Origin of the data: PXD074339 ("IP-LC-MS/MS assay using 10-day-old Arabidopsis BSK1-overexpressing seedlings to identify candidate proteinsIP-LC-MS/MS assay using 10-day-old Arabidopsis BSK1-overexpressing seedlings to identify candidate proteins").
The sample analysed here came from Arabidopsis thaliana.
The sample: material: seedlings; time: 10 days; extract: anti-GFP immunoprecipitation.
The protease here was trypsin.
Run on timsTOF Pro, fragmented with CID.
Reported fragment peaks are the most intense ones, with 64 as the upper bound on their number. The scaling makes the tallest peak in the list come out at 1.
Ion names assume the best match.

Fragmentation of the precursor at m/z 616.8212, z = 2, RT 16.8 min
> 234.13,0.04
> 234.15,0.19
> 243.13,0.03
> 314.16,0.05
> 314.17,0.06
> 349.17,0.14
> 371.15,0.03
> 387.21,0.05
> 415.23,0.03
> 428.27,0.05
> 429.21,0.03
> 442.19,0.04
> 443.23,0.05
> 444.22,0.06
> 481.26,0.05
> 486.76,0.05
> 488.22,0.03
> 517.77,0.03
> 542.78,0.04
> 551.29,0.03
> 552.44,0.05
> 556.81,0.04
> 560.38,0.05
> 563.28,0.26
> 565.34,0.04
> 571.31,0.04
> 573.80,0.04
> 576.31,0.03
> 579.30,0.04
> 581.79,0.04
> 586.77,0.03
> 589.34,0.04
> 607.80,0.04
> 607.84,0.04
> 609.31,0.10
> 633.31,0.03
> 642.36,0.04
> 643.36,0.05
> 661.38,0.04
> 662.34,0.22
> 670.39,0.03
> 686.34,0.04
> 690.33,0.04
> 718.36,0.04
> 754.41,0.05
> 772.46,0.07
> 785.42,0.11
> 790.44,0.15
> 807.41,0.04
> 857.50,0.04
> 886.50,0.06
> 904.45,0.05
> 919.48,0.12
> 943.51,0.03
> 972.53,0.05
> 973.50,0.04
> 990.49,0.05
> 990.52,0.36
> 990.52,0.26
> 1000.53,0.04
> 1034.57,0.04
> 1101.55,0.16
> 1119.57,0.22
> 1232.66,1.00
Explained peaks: y_2+ (234.15), b_3+ (314.17), y_3+ (349.17), y_7-NH3++ (387.21), y_9-H2O++ (486.76), y_5+ (563.28), b_5+ (571.31), y_6+ (662.34), b_6+ (670.39), b_7+ (785.42), y_7+ (790.44), y_8+ (919.48), y_9-NH3+ (973.50), y_9+ (990.52), y_10-H2O+ (1101.55), y_10+ (1119.57)
Putative peptide: LEAEKVDVDSK (almost certain)
Explained intensity: 41%
Backbone bonds with an ion: 9 of 10